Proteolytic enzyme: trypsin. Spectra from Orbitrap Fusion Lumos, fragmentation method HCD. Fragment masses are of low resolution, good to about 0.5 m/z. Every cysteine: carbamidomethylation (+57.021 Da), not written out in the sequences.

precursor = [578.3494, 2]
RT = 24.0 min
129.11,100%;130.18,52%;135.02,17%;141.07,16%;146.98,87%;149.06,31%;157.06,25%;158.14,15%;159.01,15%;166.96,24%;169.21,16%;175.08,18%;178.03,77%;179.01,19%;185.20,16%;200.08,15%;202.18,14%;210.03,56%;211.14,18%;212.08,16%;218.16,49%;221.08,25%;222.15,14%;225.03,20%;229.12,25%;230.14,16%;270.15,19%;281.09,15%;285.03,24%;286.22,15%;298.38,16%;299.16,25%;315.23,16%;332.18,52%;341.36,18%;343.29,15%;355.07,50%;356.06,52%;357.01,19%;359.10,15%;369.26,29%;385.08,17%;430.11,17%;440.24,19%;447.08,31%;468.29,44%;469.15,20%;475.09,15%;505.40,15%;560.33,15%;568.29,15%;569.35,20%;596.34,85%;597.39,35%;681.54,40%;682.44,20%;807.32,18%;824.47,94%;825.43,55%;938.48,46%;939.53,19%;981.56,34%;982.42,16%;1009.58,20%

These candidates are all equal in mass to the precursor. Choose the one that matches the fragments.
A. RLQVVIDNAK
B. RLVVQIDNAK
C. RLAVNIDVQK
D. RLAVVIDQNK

B: RLVVQIDNAK.

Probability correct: 0.90
Peak labels:
| m/z | ion |
|---|---|
| 129.11 | a1+ |
| 146.98 | y1+ |
| 200.08 | y2-H2O+ |
| 218.16 | y2+ |
| 270.15 | b2+ |
| 332.18 | y3+ |
| 369.26 | b3+ |
| 430.11 | y4-NH3+ |
| 440.24 | a4+ |
| 447.08 | y4+ |
| 468.29 | b4+ |
| 505.40 | b9++ |
| 560.33 | y5+ |
| 569.35 | precursor-H2O++ |
| 596.34 | b5+ |
| 597.39 | b5+ isotope |
| 824.47 | b7+ |
| 825.43 | b7+ isotope |
| 938.48 | b8+ |
| 939.53 | b8+ isotope |
| 1009.58 | b9+ |